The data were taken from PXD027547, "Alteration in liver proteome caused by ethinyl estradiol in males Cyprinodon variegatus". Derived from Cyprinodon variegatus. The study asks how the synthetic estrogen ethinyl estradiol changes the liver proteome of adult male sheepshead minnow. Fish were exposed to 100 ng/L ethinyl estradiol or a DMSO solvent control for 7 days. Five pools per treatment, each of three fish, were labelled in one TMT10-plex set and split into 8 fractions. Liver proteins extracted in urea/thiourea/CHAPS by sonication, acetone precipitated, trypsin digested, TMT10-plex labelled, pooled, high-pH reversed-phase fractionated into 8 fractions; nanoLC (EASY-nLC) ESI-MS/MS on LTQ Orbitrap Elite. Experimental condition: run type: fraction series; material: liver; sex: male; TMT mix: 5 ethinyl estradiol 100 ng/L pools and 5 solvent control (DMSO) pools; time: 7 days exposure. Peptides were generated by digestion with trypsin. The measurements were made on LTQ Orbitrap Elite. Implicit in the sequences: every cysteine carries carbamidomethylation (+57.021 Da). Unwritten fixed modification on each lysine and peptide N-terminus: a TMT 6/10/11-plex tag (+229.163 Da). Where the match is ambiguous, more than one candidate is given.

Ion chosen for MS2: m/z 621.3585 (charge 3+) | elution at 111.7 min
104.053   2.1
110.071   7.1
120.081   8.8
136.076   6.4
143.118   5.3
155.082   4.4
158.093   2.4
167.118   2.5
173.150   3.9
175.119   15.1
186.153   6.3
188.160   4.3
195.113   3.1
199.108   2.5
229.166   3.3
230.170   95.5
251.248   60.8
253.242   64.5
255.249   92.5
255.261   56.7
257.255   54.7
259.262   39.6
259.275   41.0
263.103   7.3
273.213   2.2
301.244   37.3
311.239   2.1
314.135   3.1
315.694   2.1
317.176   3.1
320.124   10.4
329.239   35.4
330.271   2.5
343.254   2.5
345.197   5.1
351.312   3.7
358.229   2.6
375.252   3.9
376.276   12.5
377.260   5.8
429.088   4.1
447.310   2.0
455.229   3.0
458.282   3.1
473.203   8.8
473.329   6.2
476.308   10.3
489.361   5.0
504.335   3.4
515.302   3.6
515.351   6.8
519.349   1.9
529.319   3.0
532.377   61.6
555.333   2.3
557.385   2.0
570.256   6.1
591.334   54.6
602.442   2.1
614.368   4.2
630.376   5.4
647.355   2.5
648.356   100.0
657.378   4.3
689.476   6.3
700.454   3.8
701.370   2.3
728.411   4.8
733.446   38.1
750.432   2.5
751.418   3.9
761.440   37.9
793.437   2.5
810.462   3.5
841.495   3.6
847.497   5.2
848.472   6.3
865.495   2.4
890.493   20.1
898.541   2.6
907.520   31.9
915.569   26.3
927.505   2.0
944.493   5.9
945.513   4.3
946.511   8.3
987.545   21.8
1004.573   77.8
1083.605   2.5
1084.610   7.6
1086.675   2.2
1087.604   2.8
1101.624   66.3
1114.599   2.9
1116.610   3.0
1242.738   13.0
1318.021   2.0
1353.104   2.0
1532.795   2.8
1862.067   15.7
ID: VFDGIPPPYDKR 0.99
Calculated monoisotopic mass: 1861.0504 Da; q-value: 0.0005; From protein: Large ribosomal subunit protein uL13 (A0A3Q2GHB8); Location: 84-95
Identified fragments: Imm-F = 120.081; Imm-Y = 136.076; y1-NH3 = 158.093; internal-PP-CO = 167.118; y1 = 175.119; internal-PP = 195.113; whole tag = 230.170; internal-FD = 263.103; a1 = 301.244; y3-NH3++ = 315.694; internal-FDG = 320.124; b1 = 329.239; internal-PPPY = 455.229; internal-PPYD = 473.203; b2 = 476.308; y2-NH3 = 515.351; y2 = 532.377; internal-PPPYD = 570.256; b3 = 591.334; y3-NH3 = 630.376; b4 = 648.356; a5 = 733.446; b5 = 761.440; y4-NH3 = 793.437; y4 = 810.462; y5-NH3 = 890.493; y5 = 907.520; y6-NH3 = 987.545; y6 = 1004.573; y7-H2O = 1083.605; y7 = 1101.624; precursor = 1862.067